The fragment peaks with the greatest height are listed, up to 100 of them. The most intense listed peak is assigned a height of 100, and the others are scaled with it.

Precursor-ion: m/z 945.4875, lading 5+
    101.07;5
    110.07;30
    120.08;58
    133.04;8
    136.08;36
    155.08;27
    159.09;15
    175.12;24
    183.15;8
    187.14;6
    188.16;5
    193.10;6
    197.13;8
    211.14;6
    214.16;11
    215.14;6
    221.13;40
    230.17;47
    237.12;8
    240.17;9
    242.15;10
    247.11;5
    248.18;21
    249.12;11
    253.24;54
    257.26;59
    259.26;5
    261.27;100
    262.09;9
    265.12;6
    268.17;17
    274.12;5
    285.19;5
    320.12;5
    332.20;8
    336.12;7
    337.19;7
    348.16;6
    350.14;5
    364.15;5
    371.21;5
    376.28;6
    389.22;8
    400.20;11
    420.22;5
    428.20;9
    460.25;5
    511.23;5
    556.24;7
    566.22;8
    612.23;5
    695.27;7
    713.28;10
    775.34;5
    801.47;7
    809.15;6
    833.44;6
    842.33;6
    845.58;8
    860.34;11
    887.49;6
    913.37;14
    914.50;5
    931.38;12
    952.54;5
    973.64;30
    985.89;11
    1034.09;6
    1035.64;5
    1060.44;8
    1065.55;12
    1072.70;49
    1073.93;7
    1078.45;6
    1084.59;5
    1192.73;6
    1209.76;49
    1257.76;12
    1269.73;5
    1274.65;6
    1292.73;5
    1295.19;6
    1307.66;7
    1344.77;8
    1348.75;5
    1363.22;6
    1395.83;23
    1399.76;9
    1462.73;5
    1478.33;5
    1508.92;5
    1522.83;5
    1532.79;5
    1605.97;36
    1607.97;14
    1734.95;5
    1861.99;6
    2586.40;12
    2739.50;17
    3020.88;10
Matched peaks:
mz,ion
101.07,Imm-Q
110.07,Imm-H
120.08,Imm-F
133.04,Imm-C(cam)
136.08,Imm-Y
159.09,Imm-W
175.12,y1
221.13,a2
230.17,whole tag
249.12,b2
268.17,int. PGL
320.12,int. FDG
336.12,int. DGY
348.16,int. EFA
350.14,int. GYE
364.15,b3
428.20,int. PGLC(cam)
566.22,b5-H2O
695.27,b6-H2O
713.28,b6
842.33,b7-H2O
845.58,y5
860.34,b7
913.37,b8-H2O
931.38,b8
973.64,y6
1060.44,b9-H2O
1072.70,y7
1078.45,b9
1192.73,y8-NH3
1209.76,y8
1269.73,y19^2+
1395.83,y9
1508.92,y10
1605.97,y11
ID: TFDGYEFAFPGLC(cam)TYTLAMDK(tmt)GTGGSTPLWHVQSK(tmt)IIR
Posterior probability: 0.90
PTMs: carbamidomethylation on C13, a TMT 6/10/11-plex tag on K21 and a TMT 6/10/11-plex tag on K35
Precursor error: -0.2 ppm
Intensity explained: 48%
Backbone bonds with an ion: 15 of 37
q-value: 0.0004
Protein match: SCO-spondin (MGAL_10B040589, A0A8B6DPQ0)
Organism: Mytilus galloprovincialis
Observed mass: 4722.401 Da

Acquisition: The analysed material came from Mytilus galloprovincialis. Sample details: run type: fraction series; material: gills; mixed conditions: control, solvent control (acetone) and TDCPP 10 µg/L at 7 and 28 days; extract: high pH reversed-phase peptide fraction; fraction: fraction 8. Protease used: trypsin. Spectra from LTQ Orbitrap Elite.